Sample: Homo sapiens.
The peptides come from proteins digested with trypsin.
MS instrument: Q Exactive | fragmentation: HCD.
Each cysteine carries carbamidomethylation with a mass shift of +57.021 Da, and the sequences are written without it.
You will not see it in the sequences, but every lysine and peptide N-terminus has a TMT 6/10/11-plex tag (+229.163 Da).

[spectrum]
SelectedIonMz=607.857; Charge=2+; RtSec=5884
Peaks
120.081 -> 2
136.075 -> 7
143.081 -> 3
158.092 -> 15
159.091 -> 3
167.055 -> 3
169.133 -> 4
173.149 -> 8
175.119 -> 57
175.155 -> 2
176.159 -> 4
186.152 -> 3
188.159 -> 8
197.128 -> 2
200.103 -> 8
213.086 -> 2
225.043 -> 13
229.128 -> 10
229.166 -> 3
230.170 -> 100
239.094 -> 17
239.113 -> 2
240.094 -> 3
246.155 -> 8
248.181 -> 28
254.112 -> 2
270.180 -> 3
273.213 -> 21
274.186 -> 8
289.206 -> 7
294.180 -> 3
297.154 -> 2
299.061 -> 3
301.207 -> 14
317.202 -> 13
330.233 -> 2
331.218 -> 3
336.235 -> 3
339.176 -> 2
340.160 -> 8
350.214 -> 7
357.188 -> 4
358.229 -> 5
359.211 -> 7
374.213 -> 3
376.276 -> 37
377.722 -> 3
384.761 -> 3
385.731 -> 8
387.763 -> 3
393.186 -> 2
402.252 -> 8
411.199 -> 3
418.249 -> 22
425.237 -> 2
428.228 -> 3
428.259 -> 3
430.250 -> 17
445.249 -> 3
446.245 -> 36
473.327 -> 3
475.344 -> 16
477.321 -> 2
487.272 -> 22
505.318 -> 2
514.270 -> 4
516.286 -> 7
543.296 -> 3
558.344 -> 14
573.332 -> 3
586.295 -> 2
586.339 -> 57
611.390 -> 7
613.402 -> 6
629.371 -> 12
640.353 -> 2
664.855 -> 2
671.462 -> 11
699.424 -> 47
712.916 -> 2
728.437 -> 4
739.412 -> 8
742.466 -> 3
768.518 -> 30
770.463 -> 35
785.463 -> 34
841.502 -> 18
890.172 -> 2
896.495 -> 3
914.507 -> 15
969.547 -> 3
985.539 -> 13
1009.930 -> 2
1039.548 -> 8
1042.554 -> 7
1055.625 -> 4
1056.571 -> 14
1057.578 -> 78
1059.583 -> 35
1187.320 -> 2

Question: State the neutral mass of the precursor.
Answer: Mass (neutral) 1213.699 Da, computed as (m/z − 1.00728) × 2.

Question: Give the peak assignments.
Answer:
* 158.092 = y1-NH3
* 175.119 = y1
* 229.128 = y2-NH3
* 230.170 = intact tag
* 246.155 = y2
* 270.180 = internal GVL
* 273.213 = a1
* 301.207 = b1
* 357.188 = y3-NH3
* 374.213 = y3
* 402.252 = a2
* 428.228 = y4-NH3
* 430.250 = b2
* 445.249 = y4
* 487.272 = b3
* 516.286 = y5
* 558.344 = a4
* 586.339 = b4
* 629.371 = y6
* 699.424 = b5
* 728.437 = y7
* 742.466 = a6
* 770.463 = b6
* 785.463 = y8
* 841.502 = b7
* 914.507 = y9
* 969.547 = b8

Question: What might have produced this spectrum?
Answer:
1) AQ[Deamidated]GVLAAQAR (very high)